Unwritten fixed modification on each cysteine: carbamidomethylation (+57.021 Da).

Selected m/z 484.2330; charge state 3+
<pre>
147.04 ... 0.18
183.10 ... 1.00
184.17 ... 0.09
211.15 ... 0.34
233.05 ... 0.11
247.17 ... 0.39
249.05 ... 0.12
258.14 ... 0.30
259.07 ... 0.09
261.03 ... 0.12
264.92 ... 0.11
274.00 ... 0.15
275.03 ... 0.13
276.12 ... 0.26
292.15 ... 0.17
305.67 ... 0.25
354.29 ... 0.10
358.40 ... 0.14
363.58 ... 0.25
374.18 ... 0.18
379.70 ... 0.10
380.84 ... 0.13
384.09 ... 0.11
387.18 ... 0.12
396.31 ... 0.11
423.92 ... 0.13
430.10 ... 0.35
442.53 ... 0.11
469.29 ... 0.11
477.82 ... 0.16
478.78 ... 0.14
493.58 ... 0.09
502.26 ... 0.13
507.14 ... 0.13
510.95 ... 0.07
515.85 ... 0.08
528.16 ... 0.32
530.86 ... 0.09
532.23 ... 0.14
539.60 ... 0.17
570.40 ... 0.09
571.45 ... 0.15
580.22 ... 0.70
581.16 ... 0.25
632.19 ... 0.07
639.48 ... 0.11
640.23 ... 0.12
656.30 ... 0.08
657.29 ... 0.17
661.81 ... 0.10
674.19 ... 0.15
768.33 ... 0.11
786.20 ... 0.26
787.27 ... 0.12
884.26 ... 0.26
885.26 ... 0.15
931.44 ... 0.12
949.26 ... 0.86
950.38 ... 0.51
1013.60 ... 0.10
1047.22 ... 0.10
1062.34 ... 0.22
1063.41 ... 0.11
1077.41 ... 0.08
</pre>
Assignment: KYPIYEEHDEK
Match confidence: 0.99
Other possibilities: none close
Elemental formula: C66H95N15O22
Share of listed intensity explained: 37%
Bond coverage: 10 of 10
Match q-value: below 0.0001
From protein: Serine hydroxymethyltransferase (glyA, D6GS73)
Organism: Filifactor alocis
Fragment ions:
- 147.04: y1
- 274.00: b2-H2O
- 276.12: y2
- 292.15: b2
- 374.18: y3-NH3
- 502.26: b4
- 510.95: y4-NH3
- 528.16: y4
- 530.86: b8²⁺
- 580.22: y9²⁺
- 657.29: y5
- 661.81: y10²⁺
- 786.20: y6
- 787.27: y6 iso1
- 949.26: y7
- 950.38: y7 iso1
- 1062.34: y8
- 1063.41: y8 iso1

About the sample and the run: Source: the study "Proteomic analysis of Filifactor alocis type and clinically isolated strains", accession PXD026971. organism=Filifactor alocis. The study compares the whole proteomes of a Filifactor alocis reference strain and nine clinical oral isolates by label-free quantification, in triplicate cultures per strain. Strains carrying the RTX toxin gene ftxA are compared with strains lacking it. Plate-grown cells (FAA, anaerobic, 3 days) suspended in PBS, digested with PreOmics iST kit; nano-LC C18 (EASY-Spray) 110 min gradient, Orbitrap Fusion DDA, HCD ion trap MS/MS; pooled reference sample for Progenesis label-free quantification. Sample details: material: cells; medium: fastidious anaerobe agar; time: 3 days; extract: tryptic digest (PreOmics iST). The enzyme used for digestion was trypsin. Fragmentation: HCD; instrument: Orbitrap Fusion. Fragments were measured at unit resolution, so match them within 0.5 m/z.